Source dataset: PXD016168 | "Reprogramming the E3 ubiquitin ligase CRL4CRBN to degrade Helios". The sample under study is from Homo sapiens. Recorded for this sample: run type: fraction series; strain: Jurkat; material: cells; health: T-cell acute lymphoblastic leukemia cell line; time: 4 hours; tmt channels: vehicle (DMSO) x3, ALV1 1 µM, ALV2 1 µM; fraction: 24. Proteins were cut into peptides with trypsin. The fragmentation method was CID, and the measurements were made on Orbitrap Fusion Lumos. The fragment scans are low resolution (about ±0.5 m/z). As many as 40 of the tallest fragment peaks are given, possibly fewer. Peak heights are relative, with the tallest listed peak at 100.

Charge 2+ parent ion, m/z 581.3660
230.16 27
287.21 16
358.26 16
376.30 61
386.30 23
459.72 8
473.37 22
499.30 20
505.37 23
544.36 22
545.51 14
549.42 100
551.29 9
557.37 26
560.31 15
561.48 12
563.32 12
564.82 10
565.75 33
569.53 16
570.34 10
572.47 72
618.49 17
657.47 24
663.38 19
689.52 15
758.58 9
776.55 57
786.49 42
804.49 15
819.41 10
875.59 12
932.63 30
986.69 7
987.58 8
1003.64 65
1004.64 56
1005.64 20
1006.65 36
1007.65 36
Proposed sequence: [TMT6plex]-GVSALEK[TMT6plex]
Chance of being right: 99%
Alternatives: -
PTMs: a TMT 6/10/11-plex tag on the N-terminus and a TMT 6/10/11-plex tag on K7
Elemental formula: C46[13C]8H94N10[15N]2O15
Monoisotopic mass: 1160.7171 Da
Mass error: +0.3 ppm
Bonds covered: 6 of 6
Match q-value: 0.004
Protein: S-phase kinase-associated protein 2 (SKP2, Q13309)
Position in protein: 37-43
Organism: Homo sapiens
Peptide ends: one end was not made by the enzyme
Order taken from the database: none
Marked peaks: 376.30 [y1], 505.37 [y2], 618.49 [y3], 689.52 [y4], 776.55 [y5], 875.59 [y6], 287.21 [b1], 386.30 [b2], 473.37 [b3], 544.36 [b4], 657.47 [b5], 786.49 [b6], 358.26 [a2 or y1-H2O], 758.58 [y5-H2O or a6], 572.47 [p-H2O++]